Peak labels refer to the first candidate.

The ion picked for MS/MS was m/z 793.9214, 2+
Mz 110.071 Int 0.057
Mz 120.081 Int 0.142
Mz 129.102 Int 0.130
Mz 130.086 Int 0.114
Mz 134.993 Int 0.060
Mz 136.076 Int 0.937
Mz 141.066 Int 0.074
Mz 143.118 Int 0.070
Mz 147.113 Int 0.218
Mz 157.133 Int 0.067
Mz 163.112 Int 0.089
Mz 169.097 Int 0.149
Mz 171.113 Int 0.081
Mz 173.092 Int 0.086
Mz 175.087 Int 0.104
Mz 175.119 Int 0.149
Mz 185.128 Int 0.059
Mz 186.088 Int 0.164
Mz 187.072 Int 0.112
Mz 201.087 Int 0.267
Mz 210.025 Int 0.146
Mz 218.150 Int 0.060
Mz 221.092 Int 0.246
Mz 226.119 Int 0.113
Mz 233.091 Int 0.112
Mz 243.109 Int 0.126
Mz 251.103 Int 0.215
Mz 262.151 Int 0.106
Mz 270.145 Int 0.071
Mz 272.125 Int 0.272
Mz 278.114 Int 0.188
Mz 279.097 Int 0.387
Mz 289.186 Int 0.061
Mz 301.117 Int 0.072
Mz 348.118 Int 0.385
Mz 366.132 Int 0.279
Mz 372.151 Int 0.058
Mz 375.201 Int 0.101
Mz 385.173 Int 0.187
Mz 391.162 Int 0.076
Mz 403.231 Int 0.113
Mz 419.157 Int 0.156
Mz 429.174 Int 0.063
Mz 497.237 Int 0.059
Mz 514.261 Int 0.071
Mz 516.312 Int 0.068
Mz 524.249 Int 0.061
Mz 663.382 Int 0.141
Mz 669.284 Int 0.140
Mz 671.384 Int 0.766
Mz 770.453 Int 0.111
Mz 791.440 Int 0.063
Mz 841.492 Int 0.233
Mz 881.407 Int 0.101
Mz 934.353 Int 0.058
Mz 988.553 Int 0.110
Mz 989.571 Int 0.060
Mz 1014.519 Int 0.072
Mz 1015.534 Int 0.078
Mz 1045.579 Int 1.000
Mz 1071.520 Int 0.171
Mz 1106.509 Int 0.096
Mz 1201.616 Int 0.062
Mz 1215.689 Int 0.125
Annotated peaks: y1 +R 175.12 | y6 671.38 | y7 +V 770.45 | y8 +A 841.49 | y9 +F 988.55 | y10 +G 1045.58 | y12 +GI 1215.69 | b2 +AD 187.07 | b4 +GQ 372.15 | b5 +G 429.17 | b6-H2O 524.25 | GQG internal 243.11 | DGQ internal 301.12 | GIGF internal 375.20 | immonium F 120.08
Proposed peptide: ADGQGIGFAVPINTAR
Reliability: 99%
Other possibilities: none found
Formula: C69H111N21O22
Calculated mass: 1585.8213 Da
Share of listed intensity explained: 31%
Bonds covered: 9 of 15
From protein: PDZ/DHR/GLGF (Synpcc7942_1101, Q31P88)
Species: Synechococcus elongatus
Order not shown by the fragments: A1-D2, G3-Q4, P11-A15

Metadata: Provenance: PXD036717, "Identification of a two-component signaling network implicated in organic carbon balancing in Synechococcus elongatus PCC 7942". Material from Synechococcus elongatus PCC 7942 = FACHB-805 was analysed. Sample conditions: strain: PCC 7942; material: cells; genotype: sucrose export strain (CscB-SPS); extract: streptavidin-enriched biotinylated proteins; comparison: CikB-APEX2 bait versus parent strain without fusion. Protein digestion was performed with trypsin. Measurements were performed with Q Exactive as the instrument. Charge deconvolution was applied to those fragments whose charge was readable.